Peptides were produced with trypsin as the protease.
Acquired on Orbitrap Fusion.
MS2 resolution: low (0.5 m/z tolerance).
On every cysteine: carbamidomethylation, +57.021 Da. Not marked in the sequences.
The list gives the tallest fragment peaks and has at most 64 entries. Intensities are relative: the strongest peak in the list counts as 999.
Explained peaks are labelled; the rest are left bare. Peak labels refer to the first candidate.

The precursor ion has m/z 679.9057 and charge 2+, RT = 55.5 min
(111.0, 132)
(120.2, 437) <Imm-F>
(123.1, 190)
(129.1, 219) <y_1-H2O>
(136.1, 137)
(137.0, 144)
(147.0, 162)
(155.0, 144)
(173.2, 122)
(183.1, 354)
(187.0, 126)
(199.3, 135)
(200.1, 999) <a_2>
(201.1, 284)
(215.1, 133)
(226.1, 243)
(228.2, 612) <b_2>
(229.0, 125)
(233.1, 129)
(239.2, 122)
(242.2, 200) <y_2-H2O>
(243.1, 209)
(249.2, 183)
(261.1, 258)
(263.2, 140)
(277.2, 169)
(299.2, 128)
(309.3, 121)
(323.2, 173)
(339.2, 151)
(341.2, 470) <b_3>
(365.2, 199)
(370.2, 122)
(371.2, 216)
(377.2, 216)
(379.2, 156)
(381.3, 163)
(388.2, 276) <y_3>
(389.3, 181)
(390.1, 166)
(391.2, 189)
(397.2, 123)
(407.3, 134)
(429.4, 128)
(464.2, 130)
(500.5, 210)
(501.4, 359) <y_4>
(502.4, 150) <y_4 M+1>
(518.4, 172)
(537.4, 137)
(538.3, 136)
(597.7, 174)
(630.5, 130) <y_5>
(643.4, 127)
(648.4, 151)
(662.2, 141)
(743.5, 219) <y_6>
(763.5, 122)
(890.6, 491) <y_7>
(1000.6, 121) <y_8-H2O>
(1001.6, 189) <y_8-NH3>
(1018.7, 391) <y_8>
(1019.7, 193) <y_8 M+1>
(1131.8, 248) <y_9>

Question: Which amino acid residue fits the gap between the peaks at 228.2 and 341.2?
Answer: Gap 113.0: leucine or isoleucine (L/I), residue mass 113.1.

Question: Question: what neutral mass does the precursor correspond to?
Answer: Mass (neutral) 1357.797 Da, computed as (m/z − 1.00728) × 2.

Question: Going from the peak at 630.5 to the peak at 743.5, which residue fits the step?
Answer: The interval measures 113.0 and matches leucine or isoleucine (L/I), residue mass 113.1.

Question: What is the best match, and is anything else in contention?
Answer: NLIQFLEIQLK (99%)

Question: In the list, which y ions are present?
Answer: y3, y4, y5, y6, y7, y8 and y9.

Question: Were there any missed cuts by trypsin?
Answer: No site was missed.

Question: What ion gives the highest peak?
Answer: m/z 200.1 represents a_2, namely the first 2 residues (NL), charge 1+, minus CO.

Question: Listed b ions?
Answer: b2 and b3.